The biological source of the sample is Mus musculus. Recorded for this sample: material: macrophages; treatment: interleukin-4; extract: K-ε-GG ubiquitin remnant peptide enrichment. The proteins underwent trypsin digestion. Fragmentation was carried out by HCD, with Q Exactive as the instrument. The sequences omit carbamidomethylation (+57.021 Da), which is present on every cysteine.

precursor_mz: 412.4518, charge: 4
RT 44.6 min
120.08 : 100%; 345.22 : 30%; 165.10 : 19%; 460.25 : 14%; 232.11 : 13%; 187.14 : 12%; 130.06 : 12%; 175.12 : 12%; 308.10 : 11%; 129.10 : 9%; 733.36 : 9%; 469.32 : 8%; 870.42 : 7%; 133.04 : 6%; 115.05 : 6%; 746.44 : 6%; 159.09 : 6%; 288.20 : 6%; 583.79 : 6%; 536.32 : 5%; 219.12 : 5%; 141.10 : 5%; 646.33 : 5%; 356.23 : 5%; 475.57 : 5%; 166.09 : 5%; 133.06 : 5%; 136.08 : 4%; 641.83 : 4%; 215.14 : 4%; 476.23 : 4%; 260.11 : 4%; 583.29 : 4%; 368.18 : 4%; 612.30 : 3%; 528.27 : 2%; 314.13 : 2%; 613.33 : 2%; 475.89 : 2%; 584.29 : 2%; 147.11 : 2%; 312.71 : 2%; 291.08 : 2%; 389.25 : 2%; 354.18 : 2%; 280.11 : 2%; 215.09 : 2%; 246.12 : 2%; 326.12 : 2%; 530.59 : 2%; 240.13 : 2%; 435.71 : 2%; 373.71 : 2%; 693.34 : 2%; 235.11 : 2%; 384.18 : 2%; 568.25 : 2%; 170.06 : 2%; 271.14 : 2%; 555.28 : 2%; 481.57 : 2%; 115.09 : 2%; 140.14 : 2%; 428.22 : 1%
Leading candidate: FCVQK[GG]HSWDGLR, probability 99%
Mods: a diglycine remnant of ubiquitin on K5; Chemical formula: C72H107N23O20S; Theoretical neutral mass: 1645.7783 Da; Mass error: -0.2 ppm; Bond coverage: 8 of 11; Protein: Dipeptidyl peptidase 9 (Dpp9, Q8BVG4); Position in protein: 23-34; Protein's organism: Mus musculus; Neutral mass: 1645.778 Da; Order not shown by the fragments: F1-C2, V3-K5
What each peak is: 120.08: imm(F) | 133.04: imm(C(cam)) | 159.09: imm(W) | 175.12: y1 | 232.11: internal CV-CO | 260.11: internal CV | 280.11: a2 | 288.20: y2 | 308.10: b2 | 345.22: y3 | 435.71: y7++ | 460.25: y4 | 612.30: y9-NH3++ | 646.33: y5 | 733.36: y6 | 870.42: y7